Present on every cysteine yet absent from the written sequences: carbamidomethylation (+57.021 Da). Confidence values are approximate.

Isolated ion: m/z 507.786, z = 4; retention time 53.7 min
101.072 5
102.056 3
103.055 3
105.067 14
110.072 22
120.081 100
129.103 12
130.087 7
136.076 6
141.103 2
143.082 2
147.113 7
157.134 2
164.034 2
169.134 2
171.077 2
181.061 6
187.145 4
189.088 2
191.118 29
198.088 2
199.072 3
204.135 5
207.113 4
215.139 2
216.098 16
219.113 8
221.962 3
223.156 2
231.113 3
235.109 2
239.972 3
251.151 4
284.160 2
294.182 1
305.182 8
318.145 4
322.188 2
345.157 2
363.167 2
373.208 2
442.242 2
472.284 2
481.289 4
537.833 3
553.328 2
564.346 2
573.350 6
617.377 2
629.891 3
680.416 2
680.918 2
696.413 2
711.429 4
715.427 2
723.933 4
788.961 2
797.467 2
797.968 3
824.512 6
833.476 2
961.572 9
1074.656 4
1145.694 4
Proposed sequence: AFSQFSTLALHLRIHTGK picked at isotope +1
Estimated probability: 0.90
Elemental formula: C93H147N27O24
Intensity explained: 82%
Bond coverage: 14 of 17
Source protein: Zinc finger protein OZF (ZNF146, Q15072)
Organism: Homo sapiens
Observed mass: 2027.115 Da (M+1 peak)
Peak assignments: 101.072 is Q immonium; 110.072 is H immonium; 120.081 is F immonium; 129.103 is y1-H2O; 130.087 is y1-NH3; 147.113 is y1; 171.077 is int(ST-H2O); 187.145 is int(TL-CO); 189.088 is int(ST); 191.118 is a2; 198.088 is int(SQ-H2O); 204.135 is y2; 207.113 is int(FS-CO); 215.139 is int(TL); 216.098 is int(SQ); 219.113 is b2; 223.156 is int(LH-CO); 235.109 is int(FS); 251.151 is int(LH); 305.182 is y3; 322.188 is int(ALH); 345.157 is int(FSQ-H2O); 363.167 is int(FSQ); 373.208 is int(STLA); 442.242 is y4; 472.284 is y8-H2O 2+; 481.289 is y8 2+; 537.833 is y9 2+; 564.346 is y10-H2O 2+; 573.350 is y10 2+; 629.891 is y11 2+; 680.416 is y12 2+; 680.918 is y12 2+ iso1; 711.429 is y6; 723.933 is y13 2+; 788.961 is y14-NH3 2+; 797.467 is y14 2+; 797.968 is y14 2+ iso1; 824.512 is y7; 961.572 is y8; 1074.656 is y9; 1145.694 is y10

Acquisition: The sample was sourced from Homo sapiens. Conditions of this sample: material: cells; method: Q Exactive LC-MS/MS. The fragments were produced by HCD.